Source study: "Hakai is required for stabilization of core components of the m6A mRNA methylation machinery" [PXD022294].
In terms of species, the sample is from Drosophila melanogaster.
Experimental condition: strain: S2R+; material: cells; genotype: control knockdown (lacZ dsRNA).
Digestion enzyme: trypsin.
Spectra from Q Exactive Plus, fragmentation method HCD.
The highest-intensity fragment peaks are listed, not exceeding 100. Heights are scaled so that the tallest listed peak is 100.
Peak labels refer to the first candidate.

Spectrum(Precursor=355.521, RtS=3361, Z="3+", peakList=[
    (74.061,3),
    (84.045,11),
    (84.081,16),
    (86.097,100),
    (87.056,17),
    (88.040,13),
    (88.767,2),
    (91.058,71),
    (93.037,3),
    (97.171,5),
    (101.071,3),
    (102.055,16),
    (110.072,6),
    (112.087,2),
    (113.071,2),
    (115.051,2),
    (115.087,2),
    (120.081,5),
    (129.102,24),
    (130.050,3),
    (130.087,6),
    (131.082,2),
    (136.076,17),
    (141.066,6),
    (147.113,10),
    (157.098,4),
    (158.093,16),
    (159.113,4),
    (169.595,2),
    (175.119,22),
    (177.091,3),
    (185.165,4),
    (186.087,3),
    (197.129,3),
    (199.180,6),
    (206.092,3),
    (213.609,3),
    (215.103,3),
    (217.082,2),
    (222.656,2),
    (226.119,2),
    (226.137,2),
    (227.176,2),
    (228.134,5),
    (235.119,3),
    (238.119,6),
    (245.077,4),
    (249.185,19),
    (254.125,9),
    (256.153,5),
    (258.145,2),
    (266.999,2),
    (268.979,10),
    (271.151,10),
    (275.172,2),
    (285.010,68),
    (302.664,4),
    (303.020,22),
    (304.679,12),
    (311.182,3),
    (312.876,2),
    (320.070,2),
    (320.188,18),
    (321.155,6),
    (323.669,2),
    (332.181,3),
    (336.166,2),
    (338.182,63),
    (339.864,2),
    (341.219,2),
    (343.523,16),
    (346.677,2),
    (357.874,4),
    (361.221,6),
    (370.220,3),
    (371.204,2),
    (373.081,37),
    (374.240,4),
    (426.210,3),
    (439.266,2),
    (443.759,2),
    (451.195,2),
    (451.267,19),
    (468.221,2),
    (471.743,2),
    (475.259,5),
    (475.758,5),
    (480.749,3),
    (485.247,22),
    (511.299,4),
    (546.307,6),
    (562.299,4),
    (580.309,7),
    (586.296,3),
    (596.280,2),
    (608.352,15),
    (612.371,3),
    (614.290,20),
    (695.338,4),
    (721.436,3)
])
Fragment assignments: 86.10 -> imm(L/I), 338.18 -> y2, 485.25 -> b4, 175.12 -> y1, 614.29 -> b5, 451.27 -> y3, 87.06 -> a1, 136.08 -> imm(Y), 158.09 -> y1-NH3, 102.06 -> imm(E), 88.04 -> imm(D), 84.05 -> imm(E-H2O), 271.15 -> b2, 254.13 -> b2-NH3, 580.31 -> y4, 321.16 -> y2-NH3, 475.76 -> y7++, 562.30 -> y4-H2O, 695.34 -> y5, 370.22 -> b3, 586.30 -> a5, 596.28 -> b5-H2O, 112.09 -> imm(R-NH3), 468.22 -> b4-NH3, 226.14 -> y3++, 371.20 -> int. RVD, 169.60 -> y2++
Likeliest peptide: NRVDELYR
Match confidence: confident
Modifications: none | Chemical formula: C45H73N15O15 | Monoisotopic mass: 1063.5411 Da | Explained intensity: 43% | Order taken from the database: none